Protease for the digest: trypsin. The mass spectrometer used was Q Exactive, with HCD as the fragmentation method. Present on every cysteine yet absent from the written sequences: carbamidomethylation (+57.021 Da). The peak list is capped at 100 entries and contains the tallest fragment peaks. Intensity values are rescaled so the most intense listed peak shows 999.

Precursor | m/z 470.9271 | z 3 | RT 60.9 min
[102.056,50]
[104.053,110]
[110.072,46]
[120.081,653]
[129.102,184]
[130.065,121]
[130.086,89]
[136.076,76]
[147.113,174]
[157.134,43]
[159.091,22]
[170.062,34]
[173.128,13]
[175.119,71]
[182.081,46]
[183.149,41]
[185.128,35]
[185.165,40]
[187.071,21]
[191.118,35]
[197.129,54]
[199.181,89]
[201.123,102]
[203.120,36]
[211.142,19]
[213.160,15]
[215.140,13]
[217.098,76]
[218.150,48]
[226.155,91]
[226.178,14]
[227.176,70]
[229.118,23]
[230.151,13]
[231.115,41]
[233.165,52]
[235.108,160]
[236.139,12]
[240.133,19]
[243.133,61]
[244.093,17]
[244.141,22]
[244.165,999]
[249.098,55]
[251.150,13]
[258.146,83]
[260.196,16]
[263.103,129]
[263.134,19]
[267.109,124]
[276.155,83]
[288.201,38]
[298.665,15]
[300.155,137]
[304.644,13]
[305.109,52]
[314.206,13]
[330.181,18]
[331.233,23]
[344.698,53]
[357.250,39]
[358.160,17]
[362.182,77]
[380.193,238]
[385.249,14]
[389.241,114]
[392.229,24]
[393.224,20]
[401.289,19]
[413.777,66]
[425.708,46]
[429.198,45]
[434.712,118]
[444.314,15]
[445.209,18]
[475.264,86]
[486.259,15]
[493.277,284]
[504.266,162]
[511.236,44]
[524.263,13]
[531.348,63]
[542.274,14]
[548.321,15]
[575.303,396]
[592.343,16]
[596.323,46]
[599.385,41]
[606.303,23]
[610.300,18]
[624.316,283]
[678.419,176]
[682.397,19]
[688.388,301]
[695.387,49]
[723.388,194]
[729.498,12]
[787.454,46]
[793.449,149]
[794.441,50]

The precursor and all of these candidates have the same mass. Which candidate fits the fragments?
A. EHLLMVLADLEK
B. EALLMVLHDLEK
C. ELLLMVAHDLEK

A.

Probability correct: 0.99
Peak identities: 102.056 [a1], 104.053 [immonium M], 110.072 [immonium H], 129.102 [y1-H2O], 130.086 [y1-NH3], 147.113 [y1], 249.098 [b2-H2O], 258.146 [y2-H2O], 267.109 [b2], 276.155 [y2], 300.155 [LAD internal], 344.698 [y6^2+], 358.160 [DLE internal], 362.182 [b3-H2O], 380.193 [b3], 389.241 [y3], 429.198 [ADLE internal], 475.264 [b4-H2O], 486.259 [y4-H2O], 493.277 [b4], 504.266 [y4], 575.303 [y5], 596.323 [a5], 606.303 [b5-H2O], 624.316 [b5], 688.388 [y6], 695.387 [a6], 723.388 [b6], 787.454 [y7]